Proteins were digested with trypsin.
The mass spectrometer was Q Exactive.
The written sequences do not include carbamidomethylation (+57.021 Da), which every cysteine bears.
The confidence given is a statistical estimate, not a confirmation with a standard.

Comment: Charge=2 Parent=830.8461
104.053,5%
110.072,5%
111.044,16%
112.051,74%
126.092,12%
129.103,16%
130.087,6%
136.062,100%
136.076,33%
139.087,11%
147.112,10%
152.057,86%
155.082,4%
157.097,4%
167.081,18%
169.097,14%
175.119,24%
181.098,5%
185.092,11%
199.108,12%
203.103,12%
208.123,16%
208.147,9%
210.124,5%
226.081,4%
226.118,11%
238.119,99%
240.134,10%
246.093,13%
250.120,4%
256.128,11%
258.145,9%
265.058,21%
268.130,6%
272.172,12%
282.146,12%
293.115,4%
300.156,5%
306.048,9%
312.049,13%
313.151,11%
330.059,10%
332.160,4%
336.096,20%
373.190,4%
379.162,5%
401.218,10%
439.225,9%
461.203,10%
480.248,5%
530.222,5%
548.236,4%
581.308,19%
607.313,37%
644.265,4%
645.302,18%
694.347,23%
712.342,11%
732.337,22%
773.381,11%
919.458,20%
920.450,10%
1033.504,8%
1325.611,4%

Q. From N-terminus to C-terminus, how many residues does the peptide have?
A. The peptide has 14 residues.

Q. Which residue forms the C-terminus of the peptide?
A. Lysine, symbol K.

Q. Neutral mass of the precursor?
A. 1659.678 Da, where the mass equals 2 times (m/z − 1.00728).

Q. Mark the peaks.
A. 129.103 (y1-H2O+); 130.087 (y1-NH3+); 136.076 (immonium Y); 147.112 (y1+); 167.081 (b2-H3PO4+); 238.119 (b3-H3PO4+); 258.145 (y2-H2O+); 265.058 (b2+); 313.151 (PQS internal); 332.160 (PAY internal); 336.096 (b3+); 439.225 (y3+); 461.203 (PAYE internal); 530.222 (b5-H3PO4+); 607.313 (y5+); 644.265 (b6-H3PO4+); 694.347 (y6+); 919.458 (y8+); 1033.504 (y9+); 1325.611 (y11+)

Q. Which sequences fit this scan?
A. S(ph)PAYENPQSPAYEK
Estimated probability: 99%
Runners-up: -

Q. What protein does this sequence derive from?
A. Dim2-associated protein 1 (dap-1, V5IMT0), residues 1401 to 1414.